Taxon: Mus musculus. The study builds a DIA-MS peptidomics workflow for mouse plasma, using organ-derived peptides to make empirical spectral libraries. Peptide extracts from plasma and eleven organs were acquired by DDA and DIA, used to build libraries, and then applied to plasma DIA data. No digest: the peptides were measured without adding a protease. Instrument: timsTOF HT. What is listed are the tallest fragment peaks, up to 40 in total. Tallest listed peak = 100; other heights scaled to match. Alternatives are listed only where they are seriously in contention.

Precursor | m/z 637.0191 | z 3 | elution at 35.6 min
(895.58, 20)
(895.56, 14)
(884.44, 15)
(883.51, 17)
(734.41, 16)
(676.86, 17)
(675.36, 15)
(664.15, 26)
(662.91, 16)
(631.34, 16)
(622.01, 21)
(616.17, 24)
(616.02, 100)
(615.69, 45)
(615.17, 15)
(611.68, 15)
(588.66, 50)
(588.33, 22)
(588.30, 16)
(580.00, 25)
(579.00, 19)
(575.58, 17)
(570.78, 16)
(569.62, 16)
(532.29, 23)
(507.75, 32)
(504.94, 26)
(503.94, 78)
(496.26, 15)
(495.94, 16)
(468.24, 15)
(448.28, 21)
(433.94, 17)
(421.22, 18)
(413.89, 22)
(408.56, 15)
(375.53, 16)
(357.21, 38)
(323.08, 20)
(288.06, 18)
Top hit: HMESRIM[Oxidation]IPLKISPLQ, 45% or HM[Oxidation]ESRIMIPLKISPLQ, 15% or anything else, 40%
Labelled peaks for the first candidate: 357.21 (y3); 448.28 (y8(2+)); 507.75 (b8(2+)); 631.34 (precursor-NH3(3+)); 676.86 (b11(2+)); 895.56 (y8)